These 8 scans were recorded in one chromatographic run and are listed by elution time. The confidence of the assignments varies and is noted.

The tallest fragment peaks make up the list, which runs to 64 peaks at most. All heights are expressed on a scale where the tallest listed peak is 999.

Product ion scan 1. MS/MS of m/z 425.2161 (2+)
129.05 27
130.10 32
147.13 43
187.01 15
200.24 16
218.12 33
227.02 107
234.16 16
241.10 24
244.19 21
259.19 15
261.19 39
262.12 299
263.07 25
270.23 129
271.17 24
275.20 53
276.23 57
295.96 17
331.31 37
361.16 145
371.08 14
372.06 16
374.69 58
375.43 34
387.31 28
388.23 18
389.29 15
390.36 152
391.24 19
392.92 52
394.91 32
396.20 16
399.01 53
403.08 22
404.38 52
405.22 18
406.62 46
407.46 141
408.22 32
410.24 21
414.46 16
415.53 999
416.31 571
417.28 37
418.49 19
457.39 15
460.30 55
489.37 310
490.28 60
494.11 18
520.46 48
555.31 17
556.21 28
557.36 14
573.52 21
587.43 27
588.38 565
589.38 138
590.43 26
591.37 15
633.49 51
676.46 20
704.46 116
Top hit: TC[Carbamidomethyl]VVNTR
Conf.: highly likely
Precursor mass error: +0.2 ppm
Labelled peaks:
- 276.23: y2
- 390.36: y3
- 489.37: y4
- 588.38: y5
- 262.12: b2
- 361.16: b3
- 460.30: b4
- 244.19: b2-H2O
- 391.24: y3 13C
- 490.28: y4 13C
- 589.38: y5 13C

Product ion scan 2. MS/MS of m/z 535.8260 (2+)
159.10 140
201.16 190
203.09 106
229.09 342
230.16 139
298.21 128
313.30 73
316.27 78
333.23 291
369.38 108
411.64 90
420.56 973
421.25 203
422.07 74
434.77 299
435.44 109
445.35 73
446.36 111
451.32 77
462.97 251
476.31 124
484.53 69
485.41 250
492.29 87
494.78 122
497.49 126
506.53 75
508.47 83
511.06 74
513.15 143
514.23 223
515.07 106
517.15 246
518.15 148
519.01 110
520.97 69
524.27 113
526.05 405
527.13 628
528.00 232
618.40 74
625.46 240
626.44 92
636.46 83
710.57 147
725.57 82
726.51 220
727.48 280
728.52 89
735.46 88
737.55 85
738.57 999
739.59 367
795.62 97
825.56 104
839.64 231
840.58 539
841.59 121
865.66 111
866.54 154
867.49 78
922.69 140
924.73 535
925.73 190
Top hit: RIVQQLWK
Conf.: about even
Labelled peaks:
- 333.23: y2
- 446.36: y3
- 369.38: b3
- 497.49: b4
- 625.46: b5
- 313.30: b5^2
- 738.57: b6
- 924.73: b7
- 316.27: y2-NH3
- 527.13: precursor-H2O^2
- 159.10: immonium W
- 626.44: b5 13C
- 739.59: b6 13C
- 925.73: b7 13C

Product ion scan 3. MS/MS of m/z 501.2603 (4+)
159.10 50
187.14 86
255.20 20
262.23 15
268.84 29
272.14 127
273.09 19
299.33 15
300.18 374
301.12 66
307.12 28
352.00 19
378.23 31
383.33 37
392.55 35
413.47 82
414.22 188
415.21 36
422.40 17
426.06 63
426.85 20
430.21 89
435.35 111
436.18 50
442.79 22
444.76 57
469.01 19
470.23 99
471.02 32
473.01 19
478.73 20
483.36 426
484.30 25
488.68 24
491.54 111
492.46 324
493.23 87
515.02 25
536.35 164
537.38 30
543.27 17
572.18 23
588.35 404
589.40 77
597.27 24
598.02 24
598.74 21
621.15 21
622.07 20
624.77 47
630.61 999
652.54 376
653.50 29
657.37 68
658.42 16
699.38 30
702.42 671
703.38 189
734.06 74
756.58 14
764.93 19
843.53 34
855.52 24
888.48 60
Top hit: none found

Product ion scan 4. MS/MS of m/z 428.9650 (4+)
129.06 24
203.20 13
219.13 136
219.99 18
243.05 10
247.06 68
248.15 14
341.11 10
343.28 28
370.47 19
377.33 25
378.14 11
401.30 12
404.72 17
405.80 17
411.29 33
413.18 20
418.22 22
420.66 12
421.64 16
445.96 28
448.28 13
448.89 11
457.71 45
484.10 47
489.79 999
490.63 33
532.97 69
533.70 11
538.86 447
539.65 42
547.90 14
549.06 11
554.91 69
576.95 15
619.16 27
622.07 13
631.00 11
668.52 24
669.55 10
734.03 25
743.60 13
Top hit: no reliable match

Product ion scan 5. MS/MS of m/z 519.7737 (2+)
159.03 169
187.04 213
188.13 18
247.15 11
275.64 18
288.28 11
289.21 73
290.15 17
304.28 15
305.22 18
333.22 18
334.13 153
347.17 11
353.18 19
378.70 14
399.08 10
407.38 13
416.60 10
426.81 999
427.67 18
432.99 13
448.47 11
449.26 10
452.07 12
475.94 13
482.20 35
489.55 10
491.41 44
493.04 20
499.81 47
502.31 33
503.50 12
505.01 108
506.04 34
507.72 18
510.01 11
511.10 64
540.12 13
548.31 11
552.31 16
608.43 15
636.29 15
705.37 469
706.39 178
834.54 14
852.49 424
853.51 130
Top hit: SVFPFQWK
Conf.: highly likely
Precursor mass error: -0.6 ppm
Labelled peaks:
- 705.37: y5
- 852.49: y6
- 426.81: y6^2
- 187.04: b2
- 334.13: b3
- 706.39: b6
- 853.51: y6 13C

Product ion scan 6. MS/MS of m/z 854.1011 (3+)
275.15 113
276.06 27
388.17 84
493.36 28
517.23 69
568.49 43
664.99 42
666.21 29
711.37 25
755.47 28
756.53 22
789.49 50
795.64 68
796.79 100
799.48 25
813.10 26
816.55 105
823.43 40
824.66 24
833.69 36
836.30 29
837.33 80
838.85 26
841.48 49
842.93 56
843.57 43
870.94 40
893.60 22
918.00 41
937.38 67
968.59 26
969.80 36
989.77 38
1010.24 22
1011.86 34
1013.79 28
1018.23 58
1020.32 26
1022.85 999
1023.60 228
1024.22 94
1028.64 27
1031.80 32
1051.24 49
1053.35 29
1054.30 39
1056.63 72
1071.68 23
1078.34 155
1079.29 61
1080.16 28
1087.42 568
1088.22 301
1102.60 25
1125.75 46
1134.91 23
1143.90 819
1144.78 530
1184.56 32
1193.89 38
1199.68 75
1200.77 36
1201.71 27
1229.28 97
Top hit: NC[Carbamidomethyl]LEPLLETYKPSFIYSMNLK
Conf.: more likely than not
Labelled peaks:
- 755.47: y6
- 1102.60: y9
- 1199.68: y10
- 796.79: y13^2
- 1022.85: y17^2
- 1087.42: y18^2
- 1143.90: y19^2
- 816.55: y20^3
- 275.15: b2
- 388.17: b3
- 517.23: b4
- 1028.64: b17^2
- 1078.34: y18-H2O^2
- 823.43: b7-NH3
- 1200.77: y10 13C

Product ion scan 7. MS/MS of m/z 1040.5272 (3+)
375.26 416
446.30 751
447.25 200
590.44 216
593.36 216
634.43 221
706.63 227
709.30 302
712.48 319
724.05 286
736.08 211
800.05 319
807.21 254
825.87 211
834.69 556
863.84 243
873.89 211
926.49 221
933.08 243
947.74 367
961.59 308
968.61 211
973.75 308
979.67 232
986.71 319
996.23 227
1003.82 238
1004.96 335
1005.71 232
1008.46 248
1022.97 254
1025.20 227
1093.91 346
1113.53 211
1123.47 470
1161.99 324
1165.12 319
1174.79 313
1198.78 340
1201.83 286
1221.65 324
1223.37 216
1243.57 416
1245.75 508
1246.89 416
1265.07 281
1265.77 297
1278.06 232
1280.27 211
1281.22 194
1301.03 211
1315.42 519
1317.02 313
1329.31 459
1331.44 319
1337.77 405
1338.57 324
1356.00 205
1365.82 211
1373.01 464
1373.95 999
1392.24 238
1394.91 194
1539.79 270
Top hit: LRADQSATEVLTDAC[Carbamidomethyl]DGAANLLQLFAPMK
Conf.: highly likely
Precursor mass error: +5.5 ppm
Labelled peaks:
- 375.26: y3
- 446.30: y4
- 593.36: y5
- 706.63: y6
- 834.69: y7
- 947.74: y8
- 1174.79: y10
- 1245.75: y11
- 1317.02: y12
- 1373.95: y13
- 968.61: y18^2
- 1025.20: y19^2
- 873.89: b16^2
- 973.75: b19^2
- 1337.77: b25^2
- 1356.00: y13-H2O
- 447.25: y4 13C
- 1246.89: y11 13C

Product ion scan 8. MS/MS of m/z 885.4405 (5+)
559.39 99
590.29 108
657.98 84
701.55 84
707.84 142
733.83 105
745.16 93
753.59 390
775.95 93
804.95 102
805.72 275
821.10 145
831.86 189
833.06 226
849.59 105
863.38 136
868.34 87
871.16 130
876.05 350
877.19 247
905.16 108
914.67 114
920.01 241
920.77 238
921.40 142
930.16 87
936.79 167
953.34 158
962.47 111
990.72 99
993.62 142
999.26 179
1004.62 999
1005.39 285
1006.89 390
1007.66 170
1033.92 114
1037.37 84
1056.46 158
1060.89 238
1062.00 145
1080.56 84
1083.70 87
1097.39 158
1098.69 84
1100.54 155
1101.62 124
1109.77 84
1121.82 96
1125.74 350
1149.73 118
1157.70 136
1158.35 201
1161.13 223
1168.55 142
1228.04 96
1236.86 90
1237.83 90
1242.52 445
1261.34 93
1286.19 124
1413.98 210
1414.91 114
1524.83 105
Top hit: no reliable match

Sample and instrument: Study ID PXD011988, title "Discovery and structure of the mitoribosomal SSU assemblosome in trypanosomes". The material is from Trypanosoma brucei brucei TREU927. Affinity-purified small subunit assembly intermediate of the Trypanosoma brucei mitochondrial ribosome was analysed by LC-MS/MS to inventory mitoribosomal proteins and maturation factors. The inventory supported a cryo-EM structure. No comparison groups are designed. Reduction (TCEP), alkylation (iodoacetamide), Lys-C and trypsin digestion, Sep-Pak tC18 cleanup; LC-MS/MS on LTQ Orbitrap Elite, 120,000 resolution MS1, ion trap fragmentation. Recorded for this sample: strain: TREU927; material: affinity-purified mitoribosomal small subunit assembly intermediate. Protease used: trypsin. Recorded on LTQ Orbitrap Elite. Low-resolution MS/MS; allow 0.5 m/z on fragment masses.